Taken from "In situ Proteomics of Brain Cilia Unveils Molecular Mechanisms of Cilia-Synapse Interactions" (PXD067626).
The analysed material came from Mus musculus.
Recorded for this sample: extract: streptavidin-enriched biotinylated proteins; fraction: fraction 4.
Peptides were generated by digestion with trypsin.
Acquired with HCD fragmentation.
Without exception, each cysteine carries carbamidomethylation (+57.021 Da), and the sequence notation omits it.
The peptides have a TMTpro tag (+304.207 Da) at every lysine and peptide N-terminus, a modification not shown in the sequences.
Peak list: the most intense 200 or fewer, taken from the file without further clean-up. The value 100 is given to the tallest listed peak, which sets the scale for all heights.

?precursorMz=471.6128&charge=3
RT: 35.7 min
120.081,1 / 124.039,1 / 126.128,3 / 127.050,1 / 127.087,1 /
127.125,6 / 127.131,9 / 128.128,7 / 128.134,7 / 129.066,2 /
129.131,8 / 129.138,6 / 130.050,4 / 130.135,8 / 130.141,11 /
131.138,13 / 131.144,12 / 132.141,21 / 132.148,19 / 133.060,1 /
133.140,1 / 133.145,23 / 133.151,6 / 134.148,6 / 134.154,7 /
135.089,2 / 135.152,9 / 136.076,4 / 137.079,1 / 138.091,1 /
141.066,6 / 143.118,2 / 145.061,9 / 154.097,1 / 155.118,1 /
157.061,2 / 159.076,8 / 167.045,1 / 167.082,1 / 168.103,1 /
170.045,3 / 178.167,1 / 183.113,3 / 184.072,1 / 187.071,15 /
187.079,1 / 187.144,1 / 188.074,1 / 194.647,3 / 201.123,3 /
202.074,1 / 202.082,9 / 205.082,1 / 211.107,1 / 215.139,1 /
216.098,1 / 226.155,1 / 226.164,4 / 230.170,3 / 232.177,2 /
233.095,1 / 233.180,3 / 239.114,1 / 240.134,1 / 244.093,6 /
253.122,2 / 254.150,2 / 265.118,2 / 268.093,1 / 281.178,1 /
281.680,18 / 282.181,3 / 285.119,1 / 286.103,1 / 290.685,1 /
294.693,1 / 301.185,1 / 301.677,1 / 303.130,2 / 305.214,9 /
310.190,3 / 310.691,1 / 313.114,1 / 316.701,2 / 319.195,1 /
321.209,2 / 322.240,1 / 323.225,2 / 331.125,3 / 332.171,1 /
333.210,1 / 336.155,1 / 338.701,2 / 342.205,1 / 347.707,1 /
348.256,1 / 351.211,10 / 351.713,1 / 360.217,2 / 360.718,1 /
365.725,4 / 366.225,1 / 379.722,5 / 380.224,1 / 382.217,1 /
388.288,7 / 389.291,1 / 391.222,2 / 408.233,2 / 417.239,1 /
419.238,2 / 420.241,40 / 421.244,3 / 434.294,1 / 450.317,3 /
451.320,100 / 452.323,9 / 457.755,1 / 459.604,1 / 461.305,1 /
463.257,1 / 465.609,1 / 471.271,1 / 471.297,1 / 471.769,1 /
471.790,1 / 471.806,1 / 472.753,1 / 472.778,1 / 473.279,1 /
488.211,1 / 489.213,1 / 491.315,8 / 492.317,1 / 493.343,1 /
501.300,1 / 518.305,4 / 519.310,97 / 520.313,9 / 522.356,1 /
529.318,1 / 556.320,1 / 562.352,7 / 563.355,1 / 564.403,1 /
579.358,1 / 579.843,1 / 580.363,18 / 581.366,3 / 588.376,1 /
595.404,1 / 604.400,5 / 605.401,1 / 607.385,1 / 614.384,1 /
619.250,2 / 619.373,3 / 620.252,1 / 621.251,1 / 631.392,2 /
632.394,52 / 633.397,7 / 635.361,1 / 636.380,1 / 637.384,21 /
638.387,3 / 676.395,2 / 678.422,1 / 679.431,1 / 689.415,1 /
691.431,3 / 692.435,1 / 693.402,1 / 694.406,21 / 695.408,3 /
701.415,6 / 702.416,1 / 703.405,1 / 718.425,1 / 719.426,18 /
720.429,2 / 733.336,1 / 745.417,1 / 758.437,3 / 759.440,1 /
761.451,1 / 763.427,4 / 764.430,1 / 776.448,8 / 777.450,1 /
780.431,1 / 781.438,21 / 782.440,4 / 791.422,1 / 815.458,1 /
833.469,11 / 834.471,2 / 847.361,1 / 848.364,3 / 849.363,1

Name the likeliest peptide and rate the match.
DVLSGGEK
Conf.: confident, 99%

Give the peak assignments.
126.13 tag reporter, 127.05 int. SG-H2O, 127.13 tag reporter, 127.13 tag reporter, 128.13 tag reporter, 128.13 tag reporter, 129.13 tag reporter, 129.14 tag reporter, 130.14 tag reporter, 130.14 tag reporter, 131.14 tag reporter, 131.14 tag reporter, 132.14 tag reporter, 132.15 tag reporter, 133.14 tag reporter, 133.15 tag reporter, 133.15 tag reporter, 134.15 tag reporter, 134.15 tag reporter, 135.15 tag reporter, 145.06 int. SG, 159.08 int. GE-CO, 183.11 int. LS-H2O, 184.07 int. SGG-H2O, 187.07 int. GE, 188.07 int. GE M+1, 201.12 int. LS, 202.08 int. SGG, 226.16 y1²⁺, 244.09 int. GGE, 281.68 y2-H2O²⁺, 282.18 y2-H2O²⁺ M+1, 290.69 y2²⁺, 305.21 whole tag, 310.19 y3-H2O²⁺, 310.69 y3-H2O²⁺ M+1, 319.20 y3²⁺, 331.13 int. SGGE, 338.70 y4-H2O²⁺, 347.71 y4²⁺, 382.22 y5-H2O²⁺, 391.22 y5²⁺, 420.24 b1, 421.24 b1 M+1, 434.29 y1-NH3, 451.32 y1, 452.32 y1 M+1, 465.61 precursor-H2O³⁺, 491.32 a2, 492.32 a2 M+1, 501.30 b2-H2O, 519.31 b2, 520.31 b2 M+1, 562.35 y2-H2O, 563.36 y2-H2O M+1, 580.36 y2, 581.37 y2 M+1, 604.40 a3, 605.40 a3 M+1, 614.38 b3-H2O, 619.37 y3-H2O, 632.39 b3, 633.40 b3 M+1, 637.38 y3, 638.39 y3 M+1, 676.40 y4-H2O, 691.43 a4, 692.44 a4 M+1, 694.41 y4, 695.41 y4 M+1, 701.42 b4-H2O, 702.42 b4-H2O M+1, 719.43 b4, 720.43 b4 M+1, 758.44 b5-H2O, 759.44 b5-H2O M+1, 763.43 y5-H2O, 764.43 y5-H2O M+1, 776.45 b5, 777.45 b5 M+1, 781.44 y5, 782.44 y5 M+1, 815.46 b6-H2O, 833.47 b6, 834.47 b6 M+1

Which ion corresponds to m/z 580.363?
The peak at m/z 580.363 is the ion y2, which here means the last 2 residues (EK), charge 1+.